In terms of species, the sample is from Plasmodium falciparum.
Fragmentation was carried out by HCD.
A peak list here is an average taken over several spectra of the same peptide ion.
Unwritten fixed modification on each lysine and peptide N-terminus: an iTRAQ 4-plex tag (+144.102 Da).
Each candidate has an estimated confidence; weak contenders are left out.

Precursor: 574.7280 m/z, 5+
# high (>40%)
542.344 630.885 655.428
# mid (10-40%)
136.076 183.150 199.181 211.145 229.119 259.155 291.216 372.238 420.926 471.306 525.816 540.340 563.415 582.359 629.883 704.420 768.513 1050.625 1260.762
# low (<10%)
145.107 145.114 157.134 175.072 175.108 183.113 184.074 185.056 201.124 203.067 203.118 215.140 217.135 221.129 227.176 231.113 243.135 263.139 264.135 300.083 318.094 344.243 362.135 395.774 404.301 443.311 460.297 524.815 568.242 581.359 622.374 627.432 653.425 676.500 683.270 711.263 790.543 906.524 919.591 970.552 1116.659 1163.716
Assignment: NIVALIIDSDYTFPLMENIKK
Assignment confidence: 99%
Alternative assignments: none found
Modifications: only the fixed ones; Explained intensity: 84%
Matched peaks: 136.076: Y immonium, 145.107: cleaved tag, 175.072: int. DS-CO, 183.150: int. PL-CO, 185.056: int. DS-H2O, 199.181: int. LI-CO, 201.124: int. ID-CO, 203.067: int. DS, 211.145: int. PL, 227.176: int. LI, 229.119: int. ID, 259.155: b1, 291.216: y1, 300.083: int. DSD-H2O, 318.094: int. DSD, 344.243: a2, 372.238: b2, 395.774: y4++, 420.926: y8+++, 443.311: a3, 460.297: y5++, 471.306: b3, 525.816: y6++, 542.344: b4, 563.415: y2, 582.359: y7++, 622.374: y8-NH3++, 627.432: a5, 630.885: y8++, 655.428: b5, 676.500: y3, 704.420: y9++, 768.513: b6, 790.543: y4, 919.591: y5, 1050.625: y6, 1163.716: y7, 1260.762: y8